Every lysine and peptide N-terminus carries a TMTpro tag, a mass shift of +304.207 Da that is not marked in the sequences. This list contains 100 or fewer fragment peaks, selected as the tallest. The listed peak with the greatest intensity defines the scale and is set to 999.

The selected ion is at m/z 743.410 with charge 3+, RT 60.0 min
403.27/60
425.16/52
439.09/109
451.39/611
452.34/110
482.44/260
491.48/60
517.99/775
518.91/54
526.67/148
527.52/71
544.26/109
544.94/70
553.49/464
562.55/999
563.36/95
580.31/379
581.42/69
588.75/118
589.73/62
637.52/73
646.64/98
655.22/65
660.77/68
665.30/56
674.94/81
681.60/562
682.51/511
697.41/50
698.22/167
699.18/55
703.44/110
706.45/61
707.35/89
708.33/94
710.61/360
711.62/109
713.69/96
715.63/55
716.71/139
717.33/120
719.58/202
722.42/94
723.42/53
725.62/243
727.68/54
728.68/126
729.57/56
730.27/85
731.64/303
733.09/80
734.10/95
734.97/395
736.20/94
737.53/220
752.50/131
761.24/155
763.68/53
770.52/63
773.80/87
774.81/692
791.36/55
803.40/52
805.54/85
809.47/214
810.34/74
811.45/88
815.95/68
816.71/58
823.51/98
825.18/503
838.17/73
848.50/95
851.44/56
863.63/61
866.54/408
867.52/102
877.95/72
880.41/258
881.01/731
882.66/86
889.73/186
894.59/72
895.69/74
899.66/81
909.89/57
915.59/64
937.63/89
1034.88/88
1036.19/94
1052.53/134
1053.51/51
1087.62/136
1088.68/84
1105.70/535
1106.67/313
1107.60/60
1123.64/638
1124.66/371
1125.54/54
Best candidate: FAAAASASAAPAAGGATEK
Match probability: 0.99
Mods: only the fixed ones
Theoretical neutral mass: 2227.2094 Da
Bonds covered: 11 of 18
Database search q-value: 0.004
Protein's organism: Drosophila melanogaster
Precursor neutral mass: 2227.208 Da
Annotation: 562.55: b10++; 517.99: b9-H2O++; 774.81: b16++; 1123.64: b10; 451.39: y1; 681.60: y3; 1105.70: y9; 825.18: b17++; 553.49: y9++; 866.54: y6; 580.31: y2; 1124.66: b10 isotope; 710.61: b14++; 1106.67: y9 isotope; 737.53: precursor-H2O+++; 809.47: y5; 889.73: b18++; 1052.53: b9; 752.50: y4; 703.44: y13++; 867.52: y6 isotope; 823.51: b6; 646.64: b12++; 848.50: y6-H2O; 937.63: y7; 805.54: b6-H2O; 810.34: y5 isotope; 894.59: b7; 581.42: y2 isotope; 1053.51: b9 isotope

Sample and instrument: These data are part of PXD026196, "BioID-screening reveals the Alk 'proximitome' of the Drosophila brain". Taxonomy: Drosophila melanogaster. The sample: material: larval brain; extract: streptavidin pull-down of biotinylated proteins. For digestion, trypsin was used. Acquisition: CID on Orbitrap Fusion Lumos. Fragment tolerance: 0.5 m/z.